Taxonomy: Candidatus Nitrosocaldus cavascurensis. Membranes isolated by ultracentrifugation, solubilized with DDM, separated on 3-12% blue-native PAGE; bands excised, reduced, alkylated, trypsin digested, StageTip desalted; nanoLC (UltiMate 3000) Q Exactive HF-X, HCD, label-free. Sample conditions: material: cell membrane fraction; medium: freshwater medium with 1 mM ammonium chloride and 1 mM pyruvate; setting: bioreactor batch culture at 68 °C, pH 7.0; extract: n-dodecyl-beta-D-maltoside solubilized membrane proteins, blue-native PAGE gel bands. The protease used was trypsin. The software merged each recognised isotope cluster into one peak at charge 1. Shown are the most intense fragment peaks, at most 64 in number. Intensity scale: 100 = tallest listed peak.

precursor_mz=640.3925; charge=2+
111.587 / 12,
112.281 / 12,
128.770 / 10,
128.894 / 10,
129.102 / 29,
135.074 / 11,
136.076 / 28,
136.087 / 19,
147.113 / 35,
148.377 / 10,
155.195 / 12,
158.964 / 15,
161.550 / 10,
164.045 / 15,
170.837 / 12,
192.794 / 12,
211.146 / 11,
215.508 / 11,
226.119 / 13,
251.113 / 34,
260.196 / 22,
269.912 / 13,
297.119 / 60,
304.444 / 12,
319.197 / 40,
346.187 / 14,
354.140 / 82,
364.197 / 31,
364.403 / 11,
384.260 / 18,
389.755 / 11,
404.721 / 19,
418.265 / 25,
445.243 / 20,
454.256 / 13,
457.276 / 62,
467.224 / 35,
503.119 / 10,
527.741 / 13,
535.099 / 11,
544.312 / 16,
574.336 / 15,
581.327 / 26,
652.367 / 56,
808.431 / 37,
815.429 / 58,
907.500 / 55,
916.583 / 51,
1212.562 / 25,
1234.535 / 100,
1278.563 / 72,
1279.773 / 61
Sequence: [Delta:H(2)C(2)]-HSIPLYAVIIK
Certainty: 0.65
Other possibilities: anything else 0.35
Ion assignments:
111.587 / 12 = ?,
112.281 / 12 = ?,
128.770 / 10 = ?,
128.894 / 10 = ?,
129.102 / 29 = y1-H2O,
135.074 / 11 = ?,
136.076 / 28 = imm(Y),
136.087 / 19 = a1,
147.113 / 35 = y1,
148.377 / 10 = ?,
155.195 / 12 = ?,
158.964 / 15 = ?,
161.550 / 10 = ?,
164.045 / 15 = ?,
170.837 / 12 = ?,
192.794 / 12 = ?,
211.146 / 11 = ?,
215.508 / 11 = ?,
226.119 / 13 = ?,
251.113 / 34 = b2,
260.196 / 22 = y2,
269.912 / 13 = ?,
297.119 / 60 = ?,
304.444 / 12 = ?,
319.197 / 40 = ?,
346.187 / 14 = b3-H2O,
354.140 / 82 = ?,
364.197 / 31 = b3,
364.403 / 11 = ?,
384.260 / 18 = ?,
389.755 / 11 = ?,
404.721 / 19 = b7++,
418.265 / 25 = ?,
445.243 / 20 = b8-H2O++,
454.256 / 13 = b8++,
457.276 / 62 = ?,
467.224 / 35 = ?,
503.119 / 10 = ?,
527.741 / 13 = ?,
535.099 / 11 = ?,
544.312 / 16 = int. PLYAV,
574.336 / 15 = b5,
581.327 / 26 = ?,
652.367 / 56 = ?,
808.431 / 37 = b7,
815.429 / 58 = ?,
907.500 / 55 = b8,
916.583 / 51 = y8,
1212.562 / 25 = ?,
1234.535 / 100 = ?,
1278.563 / 72 = ?,
1279.773 / 61 = precursor